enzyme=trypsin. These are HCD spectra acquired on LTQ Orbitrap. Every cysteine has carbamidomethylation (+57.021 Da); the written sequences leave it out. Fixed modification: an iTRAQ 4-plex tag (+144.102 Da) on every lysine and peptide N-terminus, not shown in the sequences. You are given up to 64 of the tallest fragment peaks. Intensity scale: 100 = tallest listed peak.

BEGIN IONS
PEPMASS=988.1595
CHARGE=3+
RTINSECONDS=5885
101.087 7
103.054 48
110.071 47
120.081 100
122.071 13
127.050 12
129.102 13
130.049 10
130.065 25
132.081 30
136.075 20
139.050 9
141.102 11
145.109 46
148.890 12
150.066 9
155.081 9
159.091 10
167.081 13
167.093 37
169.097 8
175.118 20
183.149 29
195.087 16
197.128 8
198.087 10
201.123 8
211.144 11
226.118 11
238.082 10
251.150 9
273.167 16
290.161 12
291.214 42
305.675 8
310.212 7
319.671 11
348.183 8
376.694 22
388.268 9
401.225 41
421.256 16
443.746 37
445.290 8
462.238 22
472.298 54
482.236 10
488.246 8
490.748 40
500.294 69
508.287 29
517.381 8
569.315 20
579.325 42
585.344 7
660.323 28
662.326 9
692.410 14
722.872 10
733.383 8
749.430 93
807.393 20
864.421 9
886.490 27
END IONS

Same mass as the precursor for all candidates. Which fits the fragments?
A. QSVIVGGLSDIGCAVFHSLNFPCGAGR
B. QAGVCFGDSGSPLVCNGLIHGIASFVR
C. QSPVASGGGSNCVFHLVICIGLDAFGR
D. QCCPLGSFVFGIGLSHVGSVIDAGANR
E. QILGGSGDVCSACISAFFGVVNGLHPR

Answer: B

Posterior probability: 99%
Ions assigned:
110.071	imm. H
120.081	imm. F
145.109	whole tag
167.093	internal-HG-CO
175.118	y1
183.149	internal-PL-CO
195.087	internal-HG
211.144	internal-PL
251.150	internal-IH
273.167	b1
310.212	internal-PLV
401.225	b3
421.256	y3
443.746	y8++
472.298	a4
500.294	b4
508.287	y4
579.325	y5
585.344	y11++
660.323	b5
692.410	y6
749.430	y7
807.393	b6
864.421	b7
886.490	y8